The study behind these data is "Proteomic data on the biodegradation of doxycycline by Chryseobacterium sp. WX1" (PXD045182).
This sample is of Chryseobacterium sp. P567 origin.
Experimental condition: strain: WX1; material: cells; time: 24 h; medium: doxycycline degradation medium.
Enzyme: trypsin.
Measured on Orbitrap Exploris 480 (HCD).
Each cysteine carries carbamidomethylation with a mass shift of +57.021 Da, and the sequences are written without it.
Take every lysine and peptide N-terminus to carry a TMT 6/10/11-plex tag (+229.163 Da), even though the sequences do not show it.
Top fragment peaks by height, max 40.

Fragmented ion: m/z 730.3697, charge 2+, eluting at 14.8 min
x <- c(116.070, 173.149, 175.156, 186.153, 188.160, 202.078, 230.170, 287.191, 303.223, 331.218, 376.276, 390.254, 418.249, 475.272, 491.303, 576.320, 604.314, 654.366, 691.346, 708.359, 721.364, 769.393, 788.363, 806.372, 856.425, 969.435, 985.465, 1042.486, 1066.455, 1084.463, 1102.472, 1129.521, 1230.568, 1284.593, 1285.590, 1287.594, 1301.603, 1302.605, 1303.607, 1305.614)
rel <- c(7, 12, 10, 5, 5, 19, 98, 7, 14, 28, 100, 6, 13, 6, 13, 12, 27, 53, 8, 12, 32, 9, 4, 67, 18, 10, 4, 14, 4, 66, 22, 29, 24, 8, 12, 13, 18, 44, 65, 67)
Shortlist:
1) TSGESDYDK | 99%
Formula: C56[13C]8H100N12[15N]2O24
Mass error: +0.3 ppm
Bonds covered: 8 of 8
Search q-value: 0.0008
Peak annotations: 376.276 y1, 491.303 y2, 654.366 y3, 769.393 y4, 856.425 y5, 985.465 y6, 1042.486 y7, 1129.521 y8, 331.218 b1, 418.249 b2, 475.272 b3, 604.314 b4, 691.346 b5, 806.372 b6, 969.435 b7, 1084.463 b8, 788.363 b6-H2O, 1066.455 b8-H2O, 303.223 a1, 390.254 a2, 576.320 a4, 721.364 precursor-H2O^2, 230.170 cleaved tag